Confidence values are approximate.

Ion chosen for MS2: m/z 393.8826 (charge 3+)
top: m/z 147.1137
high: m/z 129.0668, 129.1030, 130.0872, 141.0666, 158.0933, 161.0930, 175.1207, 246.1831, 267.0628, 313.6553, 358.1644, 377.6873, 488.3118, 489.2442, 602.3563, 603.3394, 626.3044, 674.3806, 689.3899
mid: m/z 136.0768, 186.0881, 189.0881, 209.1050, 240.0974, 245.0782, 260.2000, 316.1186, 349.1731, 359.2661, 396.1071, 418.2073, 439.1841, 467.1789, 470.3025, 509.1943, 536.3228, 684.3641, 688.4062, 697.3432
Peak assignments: 175.1207 y(1) +R; 418.2073 y(3) +NE; 489.2442 y(4) +A; 626.3044 y(5) +H; 313.6553 y(5)++; 697.3432 y(6) +A; 349.1731 y(6)++; 158.0933 y(1)-NH3; 240.0974 b(2)-NH3; 536.3228 b(5)-H2O
Possible peptides:
#1 QQLLAHANER (0.99)
Precursor error: +8.8 ppm; Explained intensity: 23%; Backbone bonds with an ion: 5 of 9; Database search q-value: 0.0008; Source protein: K Homology domain-containing protein (A0A8R2QUL6); Observed mass: 1178.626 Da
Likely also present: NADELVK [z=2] - 147.1137 y(1); 186.0881 b(2); 246.1831 y(2); 359.2661 y(3); 488.3118 y(4); 603.3394 y(5); 674.3806 y(6)

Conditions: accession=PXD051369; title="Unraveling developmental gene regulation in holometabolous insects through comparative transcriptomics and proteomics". Origin (species): Bombyx mori. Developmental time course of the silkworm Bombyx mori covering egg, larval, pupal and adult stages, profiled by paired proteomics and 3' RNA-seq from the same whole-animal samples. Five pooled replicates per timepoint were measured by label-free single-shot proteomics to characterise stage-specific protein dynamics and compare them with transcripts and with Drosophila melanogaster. Sample details: material: whole animal; time: egg, freshly laid (white); stage: egg. Enzymatic digestion was performed using trypsin. The spectra come from Orbitrap Exploris 480, and fragmentation was by HCD.